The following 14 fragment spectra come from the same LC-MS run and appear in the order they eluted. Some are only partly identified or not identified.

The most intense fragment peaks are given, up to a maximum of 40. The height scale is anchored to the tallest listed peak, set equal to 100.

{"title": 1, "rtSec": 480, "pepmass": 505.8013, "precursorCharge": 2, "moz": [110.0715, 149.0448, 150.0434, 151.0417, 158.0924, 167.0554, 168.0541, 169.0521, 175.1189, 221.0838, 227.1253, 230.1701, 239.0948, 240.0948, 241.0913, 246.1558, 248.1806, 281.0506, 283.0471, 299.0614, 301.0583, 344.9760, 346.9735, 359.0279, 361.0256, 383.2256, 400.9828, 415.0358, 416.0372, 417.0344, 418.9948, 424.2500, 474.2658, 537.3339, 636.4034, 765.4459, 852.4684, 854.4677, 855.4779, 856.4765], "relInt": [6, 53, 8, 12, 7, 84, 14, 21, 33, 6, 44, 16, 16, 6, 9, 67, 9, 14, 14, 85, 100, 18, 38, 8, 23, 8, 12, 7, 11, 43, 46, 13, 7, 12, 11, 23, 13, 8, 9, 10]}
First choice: [TMT6plex]-GHIVEAR (0.98)
Calculated monoisotopic mass: 1009.5872 Da
Error: +0.9 ppm
Share of listed intensity explained: 21%
From protein: Translation initiation factor IF-2 (infB, A0A6P1ZGM7)
Organism: Oceanidesulfovibrio marinus
Neutral mass: 1009.588 Da
Residues the ladder does not order: G1-H2
Peak labels: imm(H) at 110.0715, y(1)-NH3+ at 158.0924, y(1)+ at 175.1189, cleaved tag at 230.1701, y(2)+ at 246.1558, b(5)++ at 383.2256, b(2)+ at 424.2500, y(4)+ at 474.2658, b(3)+ at 537.3339, b(4)+ at 636.4034, b(5)+ at 765.4459

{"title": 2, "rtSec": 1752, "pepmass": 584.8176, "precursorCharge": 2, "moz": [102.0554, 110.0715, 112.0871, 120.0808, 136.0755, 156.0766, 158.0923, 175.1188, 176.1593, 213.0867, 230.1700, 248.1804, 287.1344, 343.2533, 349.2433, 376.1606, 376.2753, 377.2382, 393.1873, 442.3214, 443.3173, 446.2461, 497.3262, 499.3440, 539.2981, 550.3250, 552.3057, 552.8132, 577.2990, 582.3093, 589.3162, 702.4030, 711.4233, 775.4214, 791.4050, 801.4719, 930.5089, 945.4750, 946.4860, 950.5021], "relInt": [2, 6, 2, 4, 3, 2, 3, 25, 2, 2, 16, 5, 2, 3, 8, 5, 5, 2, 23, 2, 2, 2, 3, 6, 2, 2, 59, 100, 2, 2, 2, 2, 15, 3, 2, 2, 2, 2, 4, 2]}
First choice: [TMT6plex]-FM[Oxidation]EIVER (0.90)
Calculated monoisotopic mass: 1167.6161 Da
Error: +3.9 ppm
Share of listed intensity explained: 51%
Neutral mass: 1167.621 Da
Residues the ladder does not order: M2-E6
Peak labels: imm(E) at 102.0554, imm(R-NH3) at 112.0871, imm(F) at 120.0808, y(1)-NH3+ at 158.0923, y(1)+ at 175.1188, cleaved tag at 230.1700, y(2)-NH3+ at 287.1344, a(1)+ at 349.2433, b(1)+ at 377.2382, precursor-CH4SO++ at 552.8132, b(3)-CH4SO+ at 589.3162, b(4)-CH4SO+ at 702.4030, b(5)-CH4SO+ at 801.4719, b(6)-CH4SO+ at 930.5089

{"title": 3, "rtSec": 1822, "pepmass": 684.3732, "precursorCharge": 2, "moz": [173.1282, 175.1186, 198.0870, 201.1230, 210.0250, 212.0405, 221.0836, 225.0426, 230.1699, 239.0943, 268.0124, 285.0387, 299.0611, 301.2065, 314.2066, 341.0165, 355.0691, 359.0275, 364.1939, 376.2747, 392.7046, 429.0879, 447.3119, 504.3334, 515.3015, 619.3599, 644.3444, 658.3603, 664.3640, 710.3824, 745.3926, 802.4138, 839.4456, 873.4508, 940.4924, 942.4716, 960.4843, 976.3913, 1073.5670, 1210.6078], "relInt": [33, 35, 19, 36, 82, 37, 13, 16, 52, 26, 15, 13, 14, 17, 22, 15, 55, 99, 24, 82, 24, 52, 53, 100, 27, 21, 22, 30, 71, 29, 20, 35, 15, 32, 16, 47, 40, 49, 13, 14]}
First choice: [TMT6plex]-AIEDYTASIR (0.90)
Calculated monoisotopic mass: 1366.7295 Da
Error: +1.7 ppm
Share of listed intensity explained: 12%
Neutral mass: 1366.732 Da
Residues the ladder does not order: I2-D4, Y5-I9
Peak labels: y(1)+ at 175.1186, cleaved tag at 230.1699, b(1)+ at 301.2065, b(4)+ at 658.3603, y(6)+ at 710.3824

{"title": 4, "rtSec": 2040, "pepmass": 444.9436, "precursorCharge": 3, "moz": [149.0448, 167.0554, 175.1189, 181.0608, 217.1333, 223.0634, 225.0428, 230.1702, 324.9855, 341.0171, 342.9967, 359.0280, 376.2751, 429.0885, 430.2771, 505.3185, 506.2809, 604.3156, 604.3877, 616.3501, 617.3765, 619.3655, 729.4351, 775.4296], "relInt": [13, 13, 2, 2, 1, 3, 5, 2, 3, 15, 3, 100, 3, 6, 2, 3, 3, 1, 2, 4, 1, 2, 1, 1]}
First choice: [TMT6plex]-DVTAIVEK[TMT6plex] (0.90)
Calculated monoisotopic mass: 1331.8066 Da
Error: +1.8 ppm
Share of listed intensity explained: 8%
Neutral mass: 1331.809 Da
Residues the ladder does not order: D1-A4
Peak labels: cleaved tag at 230.1702, y(1)+ at 376.2751, y(2)+ at 505.3185, y(3)+ at 604.3877, b(4)+ at 616.3501, b(5)+ at 729.4351

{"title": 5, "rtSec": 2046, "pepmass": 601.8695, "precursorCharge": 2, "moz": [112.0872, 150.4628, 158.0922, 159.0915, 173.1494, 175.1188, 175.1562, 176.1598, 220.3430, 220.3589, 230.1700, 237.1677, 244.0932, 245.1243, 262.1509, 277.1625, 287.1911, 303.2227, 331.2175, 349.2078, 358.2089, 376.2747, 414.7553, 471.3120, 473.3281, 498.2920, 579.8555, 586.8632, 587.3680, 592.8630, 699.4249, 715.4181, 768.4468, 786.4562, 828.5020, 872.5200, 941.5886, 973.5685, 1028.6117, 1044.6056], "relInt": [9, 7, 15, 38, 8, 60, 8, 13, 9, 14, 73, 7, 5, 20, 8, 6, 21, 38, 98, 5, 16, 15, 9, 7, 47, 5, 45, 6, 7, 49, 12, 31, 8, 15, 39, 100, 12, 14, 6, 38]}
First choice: [TMT6plex]-TPSSLLLSR (0.99)
Calculated monoisotopic mass: 1201.7233 Da
Error: +0.9 ppm
Share of listed intensity explained: 61%
From protein: Transketolase (tkt, A0A6P1ZK50)
Organism: Oceanidesulfovibrio marinus
Neutral mass: 1201.724 Da
Residues the ladder does not order: P2-L5
Peak labels: imm(R-NH3) at 112.0872, y(1)-NH3+ at 158.0922, y(1)+ at 175.1188, cleaved tag at 230.1700, y(2)-NH3+ at 245.1243, y(2)+ at 262.1509, a(1)+ at 303.2227, b(1)+ at 331.2175, y(3)-NH3+ at 358.2089, internal PSSLL at 498.2920, precursor-H2O++ at 592.8630, b(5)+ at 715.4181, b(6)+ at 828.5020, y(8)+ at 872.5200, b(7)+ at 941.5886, b(8)+ at 1028.6117

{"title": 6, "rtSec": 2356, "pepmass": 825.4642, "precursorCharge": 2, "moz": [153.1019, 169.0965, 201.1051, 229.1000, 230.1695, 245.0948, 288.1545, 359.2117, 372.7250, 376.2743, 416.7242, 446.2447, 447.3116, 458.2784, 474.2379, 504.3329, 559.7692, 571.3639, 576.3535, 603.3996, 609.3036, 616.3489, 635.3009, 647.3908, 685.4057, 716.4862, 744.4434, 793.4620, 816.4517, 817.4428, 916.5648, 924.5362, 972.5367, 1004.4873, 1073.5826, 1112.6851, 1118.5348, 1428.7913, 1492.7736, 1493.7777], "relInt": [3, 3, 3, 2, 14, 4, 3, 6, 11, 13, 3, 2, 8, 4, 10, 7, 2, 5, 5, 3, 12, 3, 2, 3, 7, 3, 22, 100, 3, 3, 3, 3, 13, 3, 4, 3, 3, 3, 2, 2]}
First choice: [TMT6plex]-EDM[Oxidation]IAELVQK[TMT6plex] (0.99)
Calculated monoisotopic mass: 1648.9112 Da
Error: +1.6 ppm
Share of listed intensity explained: 54%
Neutral mass: 1648.914 Da
Residues the ladder does not order: M3-I4, A5-E6
Peak labels: cleaved tag at 230.1695, b(1)+ at 359.2117, y(1)+ at 376.2743, a(2)+ at 446.2447, b(2)+ at 474.2379, y(2)+ at 504.3329, y(3)+ at 603.3996, y(4)+ at 716.4862, precursor-CH4SO++ at 793.4620, precursor-H2O++ at 816.4517, y(6)+ at 916.5648, y(8)-CH4SO+ at 1112.6851
Further peaks fit a co-eluting peptide: [TMT6plex]-EVLNM[Oxidation]GDNVSVTPMPAEAK[TMT6plex], 3+, precursor 826.10. Ions: y(2)+ at 447.3116, b(2)+ at 458.2784, b(3)+ at 571.3639, y(3)+ at 576.3535, y(4)+ at 647.3908, b(4)+ at 685.4057, y(5)+ at 744.4434, y(7)+ at 972.5367, b(7)+ at 1004.4873, y(8)+ at 1073.5826, b(8)+ at 1118.5348

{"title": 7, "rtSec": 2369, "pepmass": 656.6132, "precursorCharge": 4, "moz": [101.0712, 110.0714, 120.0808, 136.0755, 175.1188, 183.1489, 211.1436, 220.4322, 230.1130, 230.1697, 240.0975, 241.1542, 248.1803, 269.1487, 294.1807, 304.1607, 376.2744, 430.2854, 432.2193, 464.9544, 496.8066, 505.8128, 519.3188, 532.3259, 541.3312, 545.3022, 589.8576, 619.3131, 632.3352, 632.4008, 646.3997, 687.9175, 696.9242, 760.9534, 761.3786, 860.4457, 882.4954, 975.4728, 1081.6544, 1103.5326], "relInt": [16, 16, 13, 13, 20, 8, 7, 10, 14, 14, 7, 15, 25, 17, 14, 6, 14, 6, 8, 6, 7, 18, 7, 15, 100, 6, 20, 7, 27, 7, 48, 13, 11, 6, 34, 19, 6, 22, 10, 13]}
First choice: [TMT6plex]-RPELLATAPLTQQDVESLQER (0.99)
Calculated monoisotopic mass: 2622.4180 Da
Error: +2.2 ppm
Share of listed intensity explained: 72%
From protein: tRNA (guanine-N(1)-)-methyltransferase (trmD, A0ABX6NHV9)
Organism: Oceanidesulfovibrio marinus
Neutral mass: 2622.424 Da
Residues the ladder does not order: R1-T7
Peak labels: imm(Q) at 101.0712, y(1)+ at 175.1188, internal PL-CO at 183.1489, internal PL at 211.1436, internal TQ at 230.1130, cleaved tag at 230.1697, y(2)+ at 304.1607, y(3)+ at 432.2193, b(7)-H2O++ at 496.8066, b(7)++ at 505.8128, b(8)-H2O++ at 532.3259, b(8)++ at 541.3312, y(4)+ at 545.3022, b(9)++ at 589.8576, y(5)+ at 632.3352, b(10)++ at 646.3997, b(11)-H2O++ at 687.9175, b(11)++ at 696.9242, b(12)++ at 760.9534, y(6)+ at 761.3786, y(7)+ at 860.4457, b(14)++ at 882.4954, y(8)+ at 975.4728, b(8)+ at 1081.6544, y(9)+ at 1103.5326

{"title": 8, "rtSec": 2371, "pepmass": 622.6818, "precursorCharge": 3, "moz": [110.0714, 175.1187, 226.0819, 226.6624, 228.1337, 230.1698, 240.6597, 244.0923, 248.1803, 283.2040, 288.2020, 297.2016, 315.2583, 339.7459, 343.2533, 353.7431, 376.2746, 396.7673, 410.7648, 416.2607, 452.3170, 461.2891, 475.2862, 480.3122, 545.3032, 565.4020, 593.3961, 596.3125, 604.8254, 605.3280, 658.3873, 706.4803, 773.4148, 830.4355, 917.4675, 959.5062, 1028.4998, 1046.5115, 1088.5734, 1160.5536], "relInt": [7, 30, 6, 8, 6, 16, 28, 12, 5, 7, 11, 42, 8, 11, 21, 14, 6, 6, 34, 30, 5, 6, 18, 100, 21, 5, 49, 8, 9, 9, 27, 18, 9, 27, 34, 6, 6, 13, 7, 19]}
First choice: [TMT6plex]-IHLLNESGDLEGALR (0.99)
Calculated monoisotopic mass: 1865.0210 Da
Error: +1.4 ppm
Share of listed intensity explained: 91%
Neutral mass: 1865.024 Da
Residues the ladder does not order: G12-A13
Peak labels: imm(H) at 110.0714, y(1)+ at 175.1187, internal NE-H2O at 226.0819, internal LN at 228.1337, cleaved tag at 230.1698, b(2)++ at 240.6597, internal NE at 244.0923, y(2)+ at 288.2020, b(3)++ at 297.2016, a(1)+ at 315.2583, b(1)+ at 343.2533, b(4)++ at 353.7431, b(5)++ at 410.7648, y(4)+ at 416.2607, a(2)+ at 452.3170, b(6)++ at 475.2862, b(2)+ at 480.3122, y(5)+ at 545.3032, a(3)+ at 565.4020, b(3)+ at 593.3961, b(9)-NH3++ at 596.3125, b(9)++ at 604.8254, b(9)++ 13C at 605.3280, y(6)+ at 658.3873, b(4)+ at 706.4803, y(7)+ at 773.4148, y(8)+ at 830.4355, y(9)+ at 917.4675, y(10)-H2O+ at 1028.4998, y(10)+ at 1046.5115, y(11)+ at 1160.5536

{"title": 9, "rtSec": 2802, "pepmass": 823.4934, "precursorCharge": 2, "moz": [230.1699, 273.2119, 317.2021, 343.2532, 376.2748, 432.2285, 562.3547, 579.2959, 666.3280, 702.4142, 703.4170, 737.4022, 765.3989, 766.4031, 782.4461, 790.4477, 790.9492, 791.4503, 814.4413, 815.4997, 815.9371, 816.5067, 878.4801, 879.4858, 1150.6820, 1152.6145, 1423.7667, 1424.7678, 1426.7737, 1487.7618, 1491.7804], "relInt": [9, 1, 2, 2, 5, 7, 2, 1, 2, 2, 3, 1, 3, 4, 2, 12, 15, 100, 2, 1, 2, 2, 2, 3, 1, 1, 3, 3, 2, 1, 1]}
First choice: [TMT6plex]-LISLDEDAIAK[TMT6plex] (0.60)
Neutral mass: 1644.972 Da
Peak labels: cleaved tag at 230.1699, b(1)+ at 343.2532, y(1)+ at 376.2748
Further peaks fit a co-eluting peptide: [TMT6plex]-SDFSVIGM[Oxidation]WK[TMT6plex], 2+, precursor 822.45. Ions: b(2)+ at 432.2285, y(2)+ at 562.3547, b(3)+ at 579.2959, b(4)+ at 666.3280, b(5)+ at 765.3989, b(6)+ at 878.4801

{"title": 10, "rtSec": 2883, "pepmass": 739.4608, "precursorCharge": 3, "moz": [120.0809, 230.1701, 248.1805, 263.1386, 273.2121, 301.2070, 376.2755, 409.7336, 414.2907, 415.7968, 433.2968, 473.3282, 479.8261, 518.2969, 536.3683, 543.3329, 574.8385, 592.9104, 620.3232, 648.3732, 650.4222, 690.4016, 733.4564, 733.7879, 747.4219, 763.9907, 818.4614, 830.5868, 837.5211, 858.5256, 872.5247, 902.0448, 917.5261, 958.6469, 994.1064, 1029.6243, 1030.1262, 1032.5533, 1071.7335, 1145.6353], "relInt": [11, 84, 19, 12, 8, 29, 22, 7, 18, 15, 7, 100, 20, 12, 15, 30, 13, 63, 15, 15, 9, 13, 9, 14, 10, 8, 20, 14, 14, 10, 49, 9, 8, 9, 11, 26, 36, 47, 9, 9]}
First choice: [TMT6plex]-ALEFGAVDIIQK[TMT6plex]PK[TMT6plex] (0.99)
Calculated monoisotopic mass: 2215.3549 Da
Error: +2.6 ppm
Share of listed intensity explained: 78%
From protein: Protein-glutamate methylesterase/protein-glutamine glutaminase (cheB, A0ABX6NEV8)
Organism: Oceanidesulfovibrio marinus
Neutral mass: 2215.361 Da
Residues the ladder does not order: none
Peak labels: imm(F) at 120.0809, cleaved tag at 230.1701, a(1)+ at 273.2121, b(1)+ at 301.2070, y(1)+ at 376.2755, b(2)+ at 414.2907, y(3)++ at 415.7968, y(2)+ at 473.3282, y(4)++ at 479.8261, y(5)++ at 536.3683, b(3)+ at 543.3329, y(6)++ at 592.9104, y(7)++ at 650.4222, b(4)+ at 690.4016, precursor-H2O+++ at 733.4564, precursor-NH3+++ at 733.7879, b(5)+ at 747.4219, y(10)++ at 763.9907, b(6)+ at 818.4614, y(3)+ at 830.5868, y(11)++ at 837.5211, b(12)++ at 872.5247, y(12)++ at 902.0448, b(7)+ at 917.5261, y(4)+ at 958.6469, b(8)+ at 1032.5533, y(5)+ at 1071.7335, b(9)+ at 1145.6353

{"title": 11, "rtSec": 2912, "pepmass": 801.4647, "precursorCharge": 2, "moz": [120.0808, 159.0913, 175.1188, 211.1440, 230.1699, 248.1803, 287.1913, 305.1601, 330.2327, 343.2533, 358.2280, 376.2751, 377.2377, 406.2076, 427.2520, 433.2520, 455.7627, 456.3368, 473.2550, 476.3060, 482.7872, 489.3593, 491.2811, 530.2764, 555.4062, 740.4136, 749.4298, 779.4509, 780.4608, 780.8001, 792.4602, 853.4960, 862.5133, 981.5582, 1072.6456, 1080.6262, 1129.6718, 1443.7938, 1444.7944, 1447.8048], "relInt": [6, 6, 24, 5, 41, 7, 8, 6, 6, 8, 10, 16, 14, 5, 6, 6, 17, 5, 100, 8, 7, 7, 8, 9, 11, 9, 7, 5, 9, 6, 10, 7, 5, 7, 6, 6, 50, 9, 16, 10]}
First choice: [TMT6plex]-GADGPILGAVVTFR (0.99)
Calculated monoisotopic mass: 1600.9140 Da
Error: +0.5 ppm
Share of listed intensity explained: 64%
Neutral mass: 1600.915 Da
Residues the ladder does not order: P5-I6, G8-A9, V11-F13
Peak labels: imm(F) at 120.0808, y(1)+ at 175.1188, internal PI at 211.1440, cleaved tag at 230.1699, b(1)+ at 287.1913, y(2)-NH3+ at 305.1601, a(2)+ at 330.2327, b(2)+ at 358.2280, y(3)-NH3+ at 406.2076, b(3)+ at 473.2550, b(4)+ at 530.2764, b(6)+ at 740.4136, y(7)+ at 749.4298, precursor-H2O++ at 792.4602, b(7)+ at 853.4960, y(8)+ at 862.5133, b(9)+ at 981.5582, y(10)+ at 1072.6456, b(10)+ at 1080.6262, y(11)+ at 1129.6718

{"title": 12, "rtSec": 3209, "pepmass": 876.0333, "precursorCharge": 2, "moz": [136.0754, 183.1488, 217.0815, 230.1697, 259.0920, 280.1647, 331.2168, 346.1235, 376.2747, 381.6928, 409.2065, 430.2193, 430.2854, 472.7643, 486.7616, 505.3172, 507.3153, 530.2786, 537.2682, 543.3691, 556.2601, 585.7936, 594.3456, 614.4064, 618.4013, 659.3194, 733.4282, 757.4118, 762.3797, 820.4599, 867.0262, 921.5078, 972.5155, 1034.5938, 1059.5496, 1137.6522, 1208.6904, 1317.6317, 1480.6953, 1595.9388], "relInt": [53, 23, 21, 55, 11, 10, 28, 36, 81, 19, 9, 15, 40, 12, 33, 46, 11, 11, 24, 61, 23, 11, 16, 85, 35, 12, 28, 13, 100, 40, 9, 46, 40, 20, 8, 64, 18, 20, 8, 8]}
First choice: [TMT6plex]-TVLAPGLLYSMK[TMT6plex] (0.99)
Calculated monoisotopic mass: 1750.0469 Da
Error: +3.0 ppm
Share of listed intensity explained: 44%
From protein: Phenylalanine--tRNA ligase beta subunit (pheT, A0ABX6NKZ4)
Organism: Oceanidesulfovibrio marinus
Neutral mass: 1750.052 Da
Residues the ladder does not order: P5-L8
Peak labels: imm(Y) at 136.0754, cleaved tag at 230.1697, b(1)+ at 331.2168, y(1)+ at 376.2747, b(2)+ at 430.2854, y(2)+ at 507.3153, b(3)+ at 543.3691, y(3)+ at 594.3456, b(4)+ at 614.4064, y(4)+ at 757.4118, precursor-H2O++ at 867.0262, y(8)+ at 1137.6522, y(9)+ at 1208.6904
Further peaks fit a co-eluting peptide: [TMT6plex]-FC[Carbamidomethyl]PQPISEEYLLTSDLEK[TMT6plex], 3+, precursor 876.46. Ions: y(2)+ at 505.3172, b(2)+ at 537.2682, y(3)+ at 618.4013, y(4)+ at 733.4282, b(4)+ at 762.3797, y(5)+ at 820.4599, y(6)+ at 921.5078, b(6)+ at 972.5155, y(7)+ at 1034.5938, b(7)+ at 1059.5496, b(9)+ at 1317.6317, b(10)+ at 1480.6953

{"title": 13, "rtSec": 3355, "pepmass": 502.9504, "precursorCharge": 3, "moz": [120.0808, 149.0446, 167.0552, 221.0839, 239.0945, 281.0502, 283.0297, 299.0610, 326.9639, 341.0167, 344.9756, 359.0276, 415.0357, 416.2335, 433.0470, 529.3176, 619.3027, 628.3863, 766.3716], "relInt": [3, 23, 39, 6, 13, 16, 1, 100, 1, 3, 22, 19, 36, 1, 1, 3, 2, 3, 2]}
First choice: [TMT6plex]-DALVIFDDLTR (0.90)
Calculated monoisotopic mass: 1505.8292 Da
Error: +0.1 ppm
Share of listed intensity explained: 5%
From protein: ATP synthase subunit alpha (atpA, A0A6P1ZCJ8)
Organism: Oceanidesulfovibrio marinus
Neutral mass: 1505.829 Da
Residues the ladder does not order: D1-A2, D7-R11
Peak labels: imm(F) at 120.0808, b(2)+ at 416.2335, b(3)+ at 529.3176, y(5)+ at 619.3027, b(4)+ at 628.3863, y(6)+ at 766.3716

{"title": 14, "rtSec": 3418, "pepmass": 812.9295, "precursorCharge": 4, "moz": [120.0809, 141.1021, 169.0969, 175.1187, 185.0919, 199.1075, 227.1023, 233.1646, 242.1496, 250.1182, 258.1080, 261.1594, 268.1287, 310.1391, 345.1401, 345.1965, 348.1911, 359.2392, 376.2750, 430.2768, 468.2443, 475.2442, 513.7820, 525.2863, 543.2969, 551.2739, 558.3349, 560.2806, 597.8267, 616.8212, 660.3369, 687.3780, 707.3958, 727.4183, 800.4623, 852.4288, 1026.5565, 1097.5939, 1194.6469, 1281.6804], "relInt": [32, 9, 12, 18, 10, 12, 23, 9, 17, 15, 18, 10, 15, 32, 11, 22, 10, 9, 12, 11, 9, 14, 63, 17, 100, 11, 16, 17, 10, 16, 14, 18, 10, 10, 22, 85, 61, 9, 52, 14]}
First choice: [TMT6plex]-DPTPPDPSTISLFLQESPAPELEQAALR (0.90)
Calculated monoisotopic mass: 3247.6815 Da
Error: +2.3 ppm
Share of listed intensity explained: 84%
From protein: Probable cytosol aminopeptidase (pepA, A0ABX6NJZ2)
Organism: Oceanidesulfovibrio marinus
Neutral mass: 3247.689 Da
Residues the ladder does not order: P2-T3, P4-D6, P7-E16, P20-E21, A26-L27
Peak labels: imm(F) at 120.0809, internal PA-CO at 141.1021, internal PA at 169.0969, y(1)+ at 175.1187, internal PS at 185.0919, internal PT at 199.1075, internal PE at 227.1023, internal LF-CO at 233.1646, internal LQ at 242.1496, internal QE at 258.1080, internal LF at 261.1594, internal PPD at 310.1391, internal QES at 345.1401, b(1)+ at 345.1965, internal SLF at 348.1911, y(3)+ at 359.2392, y(4)+ at 430.2768, y(9)++ at 513.7820, b(3)-H2O+ at 525.2863, b(3)+ at 543.2969, y(5)+ at 558.3349, y(11)++ at 597.8267, y(6)+ at 687.3780, y(7)+ at 800.4623, b(6)+ at 852.4288, y(9)+ at 1026.5565, y(10)+ at 1097.5939, y(11)+ at 1194.6469, y(12)+ at 1281.6804

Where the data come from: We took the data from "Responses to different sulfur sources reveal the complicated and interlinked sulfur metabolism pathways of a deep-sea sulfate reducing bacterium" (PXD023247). In terms of species, the sample is from Oceanidesulfovibrio marinus. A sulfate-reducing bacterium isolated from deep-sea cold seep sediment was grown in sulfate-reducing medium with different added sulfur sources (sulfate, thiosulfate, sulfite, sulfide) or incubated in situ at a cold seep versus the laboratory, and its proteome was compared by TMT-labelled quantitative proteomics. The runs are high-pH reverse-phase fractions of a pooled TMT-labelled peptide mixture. Experimental condition: run type: fraction series; strain: CS1; material: cells. Digestion of the proteins employed trypsin. Note that the data were acquired on Q Exactive Plus with HCD fragmentation.